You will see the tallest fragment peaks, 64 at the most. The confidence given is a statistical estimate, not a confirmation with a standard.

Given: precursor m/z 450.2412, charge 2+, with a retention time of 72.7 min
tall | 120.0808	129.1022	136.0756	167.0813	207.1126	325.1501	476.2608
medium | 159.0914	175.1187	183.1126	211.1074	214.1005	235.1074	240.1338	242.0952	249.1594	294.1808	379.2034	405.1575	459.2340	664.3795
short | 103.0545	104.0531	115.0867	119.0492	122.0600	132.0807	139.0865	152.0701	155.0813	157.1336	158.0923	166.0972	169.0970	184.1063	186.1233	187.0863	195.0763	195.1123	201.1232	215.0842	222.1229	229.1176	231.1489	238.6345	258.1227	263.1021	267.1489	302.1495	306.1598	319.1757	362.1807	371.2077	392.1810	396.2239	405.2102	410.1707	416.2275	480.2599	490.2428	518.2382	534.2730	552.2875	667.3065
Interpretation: [Gln->pyro-Glu]-QVNVPGFR (high)
PTMs: cyclisation to pyroglutamate on the N-terminus
Formula: C41H62N12O11
Error: +1.9 ppm
Measured neutral mass: 898.468 Da
Order taken from the database: Q1-V2, P5-F7
Identified fragments:
* 120.0808 = imm. F
* 158.0923 = y(1)-NH3
* 175.1187 = y(1)
* 183.1126 = a(2)
* 211.1074 = b(2)
* 238.6345 = y(4)++
* 302.1495 = int. PGF
* 325.1501 = b(3)
* 362.1807 = y(3)-NH3
* 459.2340 = y(4)-NH3
* 476.2608 = y(4)

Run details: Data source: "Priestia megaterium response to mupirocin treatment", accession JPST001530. Sample origin: Priestia megaterium NBRC 15308 = ATCC 14581. The sample: strain: NBRC 15308 (ATCC 14581). Protein digestion was performed with trypsin. Spectra from Q Exactive.